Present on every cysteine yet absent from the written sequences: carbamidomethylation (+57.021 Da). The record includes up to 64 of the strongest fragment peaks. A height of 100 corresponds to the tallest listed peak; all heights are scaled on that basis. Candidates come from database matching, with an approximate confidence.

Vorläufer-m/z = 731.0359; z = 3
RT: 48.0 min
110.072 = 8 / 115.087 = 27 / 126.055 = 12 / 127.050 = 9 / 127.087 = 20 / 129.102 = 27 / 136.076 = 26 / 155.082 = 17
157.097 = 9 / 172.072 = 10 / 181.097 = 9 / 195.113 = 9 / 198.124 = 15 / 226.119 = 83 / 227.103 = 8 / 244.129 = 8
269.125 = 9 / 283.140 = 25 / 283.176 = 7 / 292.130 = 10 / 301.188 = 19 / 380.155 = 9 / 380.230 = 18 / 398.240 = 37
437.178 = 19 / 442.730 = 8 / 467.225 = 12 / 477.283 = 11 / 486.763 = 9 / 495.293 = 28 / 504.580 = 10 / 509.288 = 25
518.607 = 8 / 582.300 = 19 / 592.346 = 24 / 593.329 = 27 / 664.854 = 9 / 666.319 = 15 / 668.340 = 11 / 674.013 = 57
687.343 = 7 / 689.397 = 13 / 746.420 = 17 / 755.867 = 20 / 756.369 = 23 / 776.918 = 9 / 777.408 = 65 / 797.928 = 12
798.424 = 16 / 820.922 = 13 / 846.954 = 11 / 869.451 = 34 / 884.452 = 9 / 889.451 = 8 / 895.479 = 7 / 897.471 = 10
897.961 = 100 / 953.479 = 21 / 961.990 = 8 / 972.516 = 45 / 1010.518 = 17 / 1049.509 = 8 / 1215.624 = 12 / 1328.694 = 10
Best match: GNPQGPSPQGGNKPQ[Deamidated]GPPPPPGK, 0.99
Mass error: +1.9 ppm | Matched intensity: 69% | Bond coverage: 14 of 22 | Organism: Homo sapiens | Residues the ladder does not order: G1-N2, P8-Q9, G10-K13, P14-Q15, P21-K23
Fragment ions: 127.087 GP-CO internal, 129.102 y1-H2O, 155.082 GP internal, 172.072 b2, 195.113 PP internal, 198.124 PQ-CO internal, 226.119 PQ internal, 227.103 PQ[Deamidated] internal, 269.125 b3, 283.140 PQG internal, 283.176 y3-H2O, 301.188 y3, 380.155 b4-NH3, 380.230 y4-H2O, 398.240 y4, 437.178 b5-NH3, 467.225 PQGPS internal, 486.763 y10²⁺, 495.293 y5, 582.300 PQGGNK internal, 592.346 y6, 664.854 y14²⁺, 674.013 y21³⁺, 689.397 y7, 746.420 y8, 777.408 y16²⁺, 820.922 y17²⁺, 869.451 y18²⁺, 889.451 y19-NH3²⁺, 897.961 y19²⁺, 953.479 y20-NH3²⁺, 961.990 y20²⁺, 972.516 y10, 1010.518 y21²⁺, 1328.694 y14

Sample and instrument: The analysed material came from Homo sapiens. Sample conditions: material: stimulated saliva; extract: LysC and trypsin digest; method: nano-LC C18 reversed phase, Q Exactive HF, top12 DDA HCD. The fragmentation method was HCD.